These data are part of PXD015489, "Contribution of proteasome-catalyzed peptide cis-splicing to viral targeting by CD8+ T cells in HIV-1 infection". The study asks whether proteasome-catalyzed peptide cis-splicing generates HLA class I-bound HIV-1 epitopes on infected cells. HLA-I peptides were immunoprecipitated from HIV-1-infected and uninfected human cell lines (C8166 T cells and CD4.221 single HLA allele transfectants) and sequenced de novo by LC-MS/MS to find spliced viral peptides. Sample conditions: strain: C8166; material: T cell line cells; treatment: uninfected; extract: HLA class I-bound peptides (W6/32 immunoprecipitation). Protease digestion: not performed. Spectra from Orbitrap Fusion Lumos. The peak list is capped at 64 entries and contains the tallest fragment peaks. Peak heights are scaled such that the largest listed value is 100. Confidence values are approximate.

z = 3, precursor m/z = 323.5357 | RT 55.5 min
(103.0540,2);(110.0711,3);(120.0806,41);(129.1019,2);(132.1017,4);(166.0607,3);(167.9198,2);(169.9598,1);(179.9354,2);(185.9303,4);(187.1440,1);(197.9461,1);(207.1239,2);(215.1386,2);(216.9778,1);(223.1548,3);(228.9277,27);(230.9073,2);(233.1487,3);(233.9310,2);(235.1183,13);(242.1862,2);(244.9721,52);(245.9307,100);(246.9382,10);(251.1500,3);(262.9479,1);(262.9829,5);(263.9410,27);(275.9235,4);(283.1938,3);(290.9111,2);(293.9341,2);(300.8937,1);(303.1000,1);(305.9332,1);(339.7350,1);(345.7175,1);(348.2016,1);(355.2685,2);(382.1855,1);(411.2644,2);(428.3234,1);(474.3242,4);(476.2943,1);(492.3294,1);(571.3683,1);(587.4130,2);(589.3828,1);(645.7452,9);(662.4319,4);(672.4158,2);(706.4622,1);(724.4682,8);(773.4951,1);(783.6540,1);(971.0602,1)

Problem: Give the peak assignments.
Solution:
110.0711	immonium H
120.0806	immonium F
132.1017	y1
215.1386	y2-H2O
233.1487	y2
382.1855	b3
411.2644	y7++
474.3242	y4
587.4130	y5
706.4622	y6-H2O
724.4682	y6

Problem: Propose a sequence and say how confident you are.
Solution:
- FPHIKLTL (near certain, 99%)

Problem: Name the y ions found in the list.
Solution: y1, y2, y4, y5, y6 and y7.

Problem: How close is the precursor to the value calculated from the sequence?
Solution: The m/z should be 323.5358 in theory, so the error is -0.2 ppm.

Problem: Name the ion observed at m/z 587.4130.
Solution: m/z 587.4130 is assigned as y5, that is, the last 5 residues (IKLTL), charge 1+.